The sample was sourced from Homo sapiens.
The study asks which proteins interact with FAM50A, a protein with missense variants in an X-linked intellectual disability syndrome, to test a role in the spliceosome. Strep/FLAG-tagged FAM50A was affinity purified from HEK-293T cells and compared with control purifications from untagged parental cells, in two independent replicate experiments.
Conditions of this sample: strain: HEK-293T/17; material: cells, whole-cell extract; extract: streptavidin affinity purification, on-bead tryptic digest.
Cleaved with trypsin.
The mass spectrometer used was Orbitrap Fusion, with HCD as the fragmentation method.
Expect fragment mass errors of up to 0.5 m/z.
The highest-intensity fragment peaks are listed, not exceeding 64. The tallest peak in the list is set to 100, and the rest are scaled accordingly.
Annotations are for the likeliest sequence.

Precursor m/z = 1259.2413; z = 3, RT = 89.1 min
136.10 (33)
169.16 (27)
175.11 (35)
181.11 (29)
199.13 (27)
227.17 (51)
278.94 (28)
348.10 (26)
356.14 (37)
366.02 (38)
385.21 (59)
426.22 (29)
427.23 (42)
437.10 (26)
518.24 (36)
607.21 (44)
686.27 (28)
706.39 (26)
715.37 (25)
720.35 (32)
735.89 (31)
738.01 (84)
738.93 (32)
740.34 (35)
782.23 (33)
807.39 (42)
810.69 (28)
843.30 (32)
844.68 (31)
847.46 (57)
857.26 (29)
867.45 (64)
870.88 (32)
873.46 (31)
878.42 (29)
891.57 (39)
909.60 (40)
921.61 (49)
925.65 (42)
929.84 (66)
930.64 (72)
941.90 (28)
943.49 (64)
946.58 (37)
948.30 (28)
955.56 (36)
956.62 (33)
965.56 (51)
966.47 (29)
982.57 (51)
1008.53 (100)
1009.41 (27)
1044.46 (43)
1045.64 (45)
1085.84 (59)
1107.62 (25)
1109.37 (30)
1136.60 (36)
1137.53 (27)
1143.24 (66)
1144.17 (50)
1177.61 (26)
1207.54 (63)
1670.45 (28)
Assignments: 175.11 y1, 720.35 y6, 807.39 y7, 1008.53 y9, 1136.60 y10, 1207.54 y11, 738.01 y14^2, 929.84 y18^2, 965.56 y19^2, 1143.24 y22^2, 518.24 b5, 686.27 b7, 943.49 b9, 1044.46 b10, 1107.62 b21^2, 1009.41 y9 isotope, 1137.53 y10 isotope
Possible peptides: {"GSPEFPAQETPTTFPEEAPTVSPAVAQSNSSEEEAR as its M+1 isotope": 0.40, "GSPEFPAQ(deam)ETPTTFPEEAPTVSPAVAQSNSSEEEAR": 0.10, "other": 0.50}
Precursor neutral mass: 3774.702 Da (M+1 peak)